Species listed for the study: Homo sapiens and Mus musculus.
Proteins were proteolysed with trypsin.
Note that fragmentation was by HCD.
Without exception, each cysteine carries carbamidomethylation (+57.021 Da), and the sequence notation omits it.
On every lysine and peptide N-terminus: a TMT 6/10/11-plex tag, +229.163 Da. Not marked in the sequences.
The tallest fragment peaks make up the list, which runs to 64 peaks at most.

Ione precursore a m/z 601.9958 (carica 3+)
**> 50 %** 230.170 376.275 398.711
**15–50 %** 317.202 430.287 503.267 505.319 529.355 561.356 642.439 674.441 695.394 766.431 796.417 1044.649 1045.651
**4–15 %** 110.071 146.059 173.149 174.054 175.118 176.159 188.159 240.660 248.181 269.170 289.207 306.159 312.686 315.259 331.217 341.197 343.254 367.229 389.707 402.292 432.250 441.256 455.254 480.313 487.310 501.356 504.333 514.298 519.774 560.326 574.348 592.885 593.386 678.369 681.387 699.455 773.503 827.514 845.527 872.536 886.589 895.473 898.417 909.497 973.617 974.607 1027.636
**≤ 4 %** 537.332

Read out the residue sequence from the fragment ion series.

For the precursor at m/z 601.9958 in charge state 3+, the neutral mass is 1802.966 Da.

Starting from water plus a proton (19.018), the y series reads from the C-terminus:
y1 376.275: +357.257 = K(+229.16)
y2 505.319: +129.044 = E
y3 695.394: +190.075 = W(+3.99)
y4 766.431: +71.037 = A
y5 895.473: +129.042 = E
How far from the last y ion to MH+? 908.50 = a gap of unknown composition

With a proton (1.007) as the starting point, the b ladder from the N-terminus reads:
b1 343.254: +342.247 = L/I with the terminal +229.16
b2 480.313: +137.059 = H
b3 537.332: +57.019 = G
b5 681.387: +144.055 = a gap (could be G + S, in either order)
b6 796.417: +115.030 = D
b7 909.497: +113.080 = L/I

Together the steps give LHG{144.055}DLEAW[Trp->Kynurenin]EK, with each open stretch written as its mass. L is written for L/I.

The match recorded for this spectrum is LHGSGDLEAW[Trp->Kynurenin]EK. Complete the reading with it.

144.055 = SG (calculated 144.053)
The peptide's calculated mass is 1802.957 Da.

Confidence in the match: 0.90
Explained peaks: immonium H at 110.071 | whole tag at 230.170 | b(2)^2 at 240.660 | b(3)^2 at 269.170 | b(4)^2 at 312.686 | a(1) at 315.259 | b(5)^2 at 341.197 | b(1) at 343.254 | y(1) at 376.275 | b(6)-18^2 at 389.707 | b(6)^2 at 398.711 | b(7)^2 at 455.254 | b(2) at 480.313 | y(2)-18 at 487.310 | y(2) at 505.319 | b(8)^2 at 519.774 | b(3) at 537.332 | y(3)-17 at 678.369 | b(5) at 681.387 | y(3) at 695.394 | y(4) at 766.431 | b(6) at 796.417 | y(5) at 895.473 | b(7) at 909.497